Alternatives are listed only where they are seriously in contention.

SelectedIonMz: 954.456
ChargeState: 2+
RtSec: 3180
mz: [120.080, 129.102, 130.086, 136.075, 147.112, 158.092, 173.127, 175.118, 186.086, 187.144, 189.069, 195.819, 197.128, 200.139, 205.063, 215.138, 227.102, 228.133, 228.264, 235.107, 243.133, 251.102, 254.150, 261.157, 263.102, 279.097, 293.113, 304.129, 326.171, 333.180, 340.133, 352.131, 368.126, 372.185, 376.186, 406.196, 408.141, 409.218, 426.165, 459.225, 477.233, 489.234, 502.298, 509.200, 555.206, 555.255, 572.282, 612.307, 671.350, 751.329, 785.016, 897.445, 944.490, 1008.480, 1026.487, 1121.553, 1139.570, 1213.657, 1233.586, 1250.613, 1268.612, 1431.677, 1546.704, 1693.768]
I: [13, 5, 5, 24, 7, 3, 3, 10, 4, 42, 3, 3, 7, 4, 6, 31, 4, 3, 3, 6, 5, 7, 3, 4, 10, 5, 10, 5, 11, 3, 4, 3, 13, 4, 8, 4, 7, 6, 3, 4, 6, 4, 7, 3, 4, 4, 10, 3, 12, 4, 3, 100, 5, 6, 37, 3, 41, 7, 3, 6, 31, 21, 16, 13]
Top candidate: TLFDYELEPEVYSFR, probability 99%
Formula: C90H126N18O28 | Matched intensity: 83% | Backbone bonds with an ion: 11 of 14 | Neutral mass: 1906.897 Da
Peak annotations: 175.118 (y1); 409.218 (y3); 572.282 (y4); 671.350 (y5); 897.445 (y7); 1026.487 (y8); 1139.570 (y9); 1268.612 (y10); 1431.677 (y11); 1546.704 (y12); 1693.768 (y13); 215.138 (b2); 477.233 (b4); 158.092 (y1-NH3); 555.255 (y4-NH3); 1008.480 (y8-H2O); 1121.553 (y9-H2O); 1250.613 (y10-H2O); 197.128 (b2-H2O); 459.225 (b4-H2O); 751.329 (b6-H2O); 187.144 (a2); 227.102 (internal-EP); 235.107 (internal-SF); 243.133 (internal-EL); 251.102 (internal-YS); 261.157 (internal-LF); 263.102 (internal-FD); 279.097 (internal-DY); 293.113 (internal-YE); 326.171 (internal-PEV); 376.186 (internal-LFD); 406.196 (internal-YEL); 408.141 (internal-DYE); 426.165 (internal-FDY); 489.234 (internal-PEVY); 555.206 (internal-FDYE); 120.080 (Imm-F); 136.075 (Imm-Y)

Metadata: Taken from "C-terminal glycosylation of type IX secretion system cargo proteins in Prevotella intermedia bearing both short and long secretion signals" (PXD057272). The biological source of the sample is Prevotella intermedia ATCC 25611 = DSM 20706. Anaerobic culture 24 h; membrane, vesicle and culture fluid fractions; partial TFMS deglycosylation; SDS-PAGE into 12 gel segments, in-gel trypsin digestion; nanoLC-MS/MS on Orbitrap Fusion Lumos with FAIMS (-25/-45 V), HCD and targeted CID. Sample details: strain: ATCC 25611; medium: brain-heart infusion and tryptic soy broth with hemin, vitamin K and cysteine; time: 24 h growth. The peptides result from digestion with trypsin. The spectra were recorded on Orbitrap Fusion Lumos.